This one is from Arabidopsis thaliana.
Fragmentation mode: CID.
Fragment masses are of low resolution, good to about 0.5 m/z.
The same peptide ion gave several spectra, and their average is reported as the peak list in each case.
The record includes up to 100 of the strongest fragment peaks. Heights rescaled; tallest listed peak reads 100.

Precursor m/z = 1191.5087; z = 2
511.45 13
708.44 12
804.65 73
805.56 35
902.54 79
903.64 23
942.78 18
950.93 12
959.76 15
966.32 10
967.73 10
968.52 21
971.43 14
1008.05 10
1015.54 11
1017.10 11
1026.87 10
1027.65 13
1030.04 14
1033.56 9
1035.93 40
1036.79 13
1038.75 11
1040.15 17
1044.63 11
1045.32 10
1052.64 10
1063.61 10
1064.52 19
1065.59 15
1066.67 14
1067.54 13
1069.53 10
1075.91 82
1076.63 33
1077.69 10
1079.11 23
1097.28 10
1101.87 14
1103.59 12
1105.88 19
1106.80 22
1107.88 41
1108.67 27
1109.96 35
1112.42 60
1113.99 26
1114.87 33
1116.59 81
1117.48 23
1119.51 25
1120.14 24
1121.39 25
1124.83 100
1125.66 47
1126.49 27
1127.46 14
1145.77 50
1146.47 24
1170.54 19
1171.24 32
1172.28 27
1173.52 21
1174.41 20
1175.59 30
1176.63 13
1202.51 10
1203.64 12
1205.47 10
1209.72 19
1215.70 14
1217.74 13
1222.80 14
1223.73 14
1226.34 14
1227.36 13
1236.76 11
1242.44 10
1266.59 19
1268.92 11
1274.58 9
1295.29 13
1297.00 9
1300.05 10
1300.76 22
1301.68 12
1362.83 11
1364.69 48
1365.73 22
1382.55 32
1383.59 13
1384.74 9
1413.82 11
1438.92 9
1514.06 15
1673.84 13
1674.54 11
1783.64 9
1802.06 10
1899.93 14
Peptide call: [Dimethyl]-LSSS[Phospho]PQC[Carbamidomethyl]TLSGSS[Phospho]PPVGS[Phospho]LPK[Dimethyl]
Confidence: likely
Alternatives: [Dimethyl]-LSS[Phospho]SPQC[Carbamidomethyl]TLSGSS[Phospho]PPVGS[Phospho]LPK[Dimethyl] - long shot; [Dimethyl]-LS[Phospho]SSPQC[Carbamidomethyl]TLSGSS[Phospho]PPVGS[Phospho]LPK[Dimethyl] - long shot
The doubt is over which residue is modified.
From protein: La-related protein 1A (LARP1A, Q940X9) | Protein's organism: Arabidopsis thaliana
Ion assignments (best match): y5-H3PO4+ 511.45, y6+ or b6+ 708.44, y8-H3PO4+ 804.65, y8+ 902.54, y8+ isotope 903.64, y9-H3PO4+ 971.43, b9-H2O+ 1064.52, b9-H2O+ isotope 1065.59, y9+ 1069.53, y12-H3PO4+ 1202.51, b12-H3PO4+ 1215.70, b11+ 1226.34, b11+ isotope 1227.36, b13-H3PO4+ 1382.55, b13-H3PO4+ isotope 1383.59, y13+ 1413.82, b15+ or y15+ 1674.54, y17+ 1899.93